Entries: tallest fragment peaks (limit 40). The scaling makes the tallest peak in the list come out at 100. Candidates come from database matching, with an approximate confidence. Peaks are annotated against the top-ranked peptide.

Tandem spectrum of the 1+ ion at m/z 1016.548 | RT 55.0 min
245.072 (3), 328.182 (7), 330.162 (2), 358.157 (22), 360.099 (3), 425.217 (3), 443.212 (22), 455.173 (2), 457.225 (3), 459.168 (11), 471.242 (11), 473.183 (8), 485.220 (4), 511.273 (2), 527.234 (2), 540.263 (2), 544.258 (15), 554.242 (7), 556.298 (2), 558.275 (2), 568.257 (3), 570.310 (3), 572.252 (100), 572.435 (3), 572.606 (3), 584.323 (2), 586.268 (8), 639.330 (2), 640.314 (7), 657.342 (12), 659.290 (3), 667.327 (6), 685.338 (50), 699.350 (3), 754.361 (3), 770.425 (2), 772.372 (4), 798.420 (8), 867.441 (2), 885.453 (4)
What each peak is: 328.182: b3 | 443.212: b4 | 572.252: b5 | 685.338: b6 | 798.420: b7 | 885.453: b8 | 554.242: b5-H2O | 667.327: b6-H2O | 867.441: b8-H2O | 544.258: a5 | 657.342: a6 | 770.425: a7 | 245.072: DE internal | 358.157: IDE internal | 457.225: VIDE internal | 471.242: IDEI internal
Best hit: DVIDEIISL (0.75); alternatively LDELVSDLL (0.20)
Another sequence also explains some of the peaks.
Measured neutral mass: 1015.541 Da

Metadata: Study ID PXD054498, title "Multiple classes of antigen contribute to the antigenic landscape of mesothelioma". Sample organism: Homo sapiens. The sample: material: pleural effusion cells; clinical group: epithelioid malignant pleural mesothelioma; extract: HLA class I peptides (W6/32 immunoprecipitation). Enzyme: none (no digestion step). Data were collected on Bruker Daltonics timsTOF series.